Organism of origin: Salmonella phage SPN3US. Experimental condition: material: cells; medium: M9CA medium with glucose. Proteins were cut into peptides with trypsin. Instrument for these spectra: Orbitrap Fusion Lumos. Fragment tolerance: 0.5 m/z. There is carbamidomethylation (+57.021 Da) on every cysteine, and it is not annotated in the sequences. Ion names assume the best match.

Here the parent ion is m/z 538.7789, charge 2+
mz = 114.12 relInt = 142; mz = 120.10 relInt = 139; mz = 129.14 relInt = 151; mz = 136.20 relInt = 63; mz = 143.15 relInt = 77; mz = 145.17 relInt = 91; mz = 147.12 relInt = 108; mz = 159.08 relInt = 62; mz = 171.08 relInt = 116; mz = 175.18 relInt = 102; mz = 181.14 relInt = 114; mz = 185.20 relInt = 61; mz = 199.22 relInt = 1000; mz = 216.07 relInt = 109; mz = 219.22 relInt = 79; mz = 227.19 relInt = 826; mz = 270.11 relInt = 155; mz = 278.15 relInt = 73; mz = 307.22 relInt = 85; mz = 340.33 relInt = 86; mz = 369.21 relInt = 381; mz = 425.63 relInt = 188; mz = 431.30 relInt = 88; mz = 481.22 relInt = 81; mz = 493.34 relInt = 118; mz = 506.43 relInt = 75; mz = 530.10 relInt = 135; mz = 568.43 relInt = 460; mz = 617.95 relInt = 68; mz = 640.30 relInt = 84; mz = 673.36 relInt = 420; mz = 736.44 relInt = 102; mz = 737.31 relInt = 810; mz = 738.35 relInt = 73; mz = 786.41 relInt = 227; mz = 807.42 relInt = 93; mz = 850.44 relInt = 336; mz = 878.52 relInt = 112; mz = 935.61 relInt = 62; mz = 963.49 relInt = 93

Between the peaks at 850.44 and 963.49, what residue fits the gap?
The difference is 113.05, which corresponds to leucine or isoleucine (L/I), residue mass 113.08.

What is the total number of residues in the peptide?
It contains 9 residues.

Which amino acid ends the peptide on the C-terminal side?
That is lysine (K).

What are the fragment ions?
129.14 → y1-H2O
147.12 → y1
199.22 → a2
227.19 → b2
307.22 → y2
340.33 → b3
369.21 → y6++
425.63 → y7++
493.34 → y4
530.10 → precursor-H2O++
640.30 → y5
737.31 → y6
738.35 → y6 isotope
850.44 → y7
963.49 → y8

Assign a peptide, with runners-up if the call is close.
* IILPM[+15.9949]GECK (confidence 99%)

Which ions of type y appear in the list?
y1, y2, y4, y5, y6, y7 and y8.

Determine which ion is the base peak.
For m/z 199.22, the assignment is a2: the first 2 residues (II), charge 1+, minus CO.

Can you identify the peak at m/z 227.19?
The identity of the m/z 227.19 peak is b2: the first 2 residues (II), charge 1+.

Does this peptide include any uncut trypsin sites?
No, none.